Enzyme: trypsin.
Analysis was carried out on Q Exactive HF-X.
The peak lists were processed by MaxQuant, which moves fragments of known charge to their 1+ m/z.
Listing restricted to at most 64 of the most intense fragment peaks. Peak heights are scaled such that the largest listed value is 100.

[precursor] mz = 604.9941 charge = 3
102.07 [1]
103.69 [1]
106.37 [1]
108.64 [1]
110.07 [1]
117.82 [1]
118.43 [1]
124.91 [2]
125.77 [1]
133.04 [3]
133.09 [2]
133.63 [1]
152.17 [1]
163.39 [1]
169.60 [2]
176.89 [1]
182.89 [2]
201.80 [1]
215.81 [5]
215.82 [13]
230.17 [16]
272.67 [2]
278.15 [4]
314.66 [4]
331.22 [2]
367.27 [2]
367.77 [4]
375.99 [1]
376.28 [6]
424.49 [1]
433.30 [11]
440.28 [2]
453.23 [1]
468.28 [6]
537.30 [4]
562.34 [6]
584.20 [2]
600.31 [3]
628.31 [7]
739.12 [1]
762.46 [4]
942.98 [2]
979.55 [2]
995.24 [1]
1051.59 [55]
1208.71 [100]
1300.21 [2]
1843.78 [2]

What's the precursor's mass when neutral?
Taking the proton mass 1.00728 off the m/z and then multiplying by 3 gives 1811.960 Da.

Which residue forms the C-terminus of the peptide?
Lysine, i.e. K.

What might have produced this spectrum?
[+229.1629]-THC[+57.0215]PPTQSLEGK[+229.1629]
Confidence: high, 99%

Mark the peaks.
immonium H at 110.07, immonium C(cam) at 133.04, tag ion at 230.17, y3-H2O++ at 272.67, b3++ at 314.66, b1+ at 331.22, y1+ at 376.28, y2+ at 433.30, a2+ at 440.28, b6-H2O++ at 453.23, b2+ at 468.28, y3+ at 562.34, a3+ at 600.31, b3+ at 628.31, y5+ at 762.46

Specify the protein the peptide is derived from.
Zinc finger protein 414 (ZNF414, Q96IQ9), residues 132 to 143.

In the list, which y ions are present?
y1, y2, y3 and y5.

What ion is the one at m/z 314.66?
Assignment for m/z 314.66: b3++, i.e. the first 3 residues (THC), charge 2+.

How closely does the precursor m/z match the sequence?
We calculate m/z 604.9941, so the error is -0.1 ppm.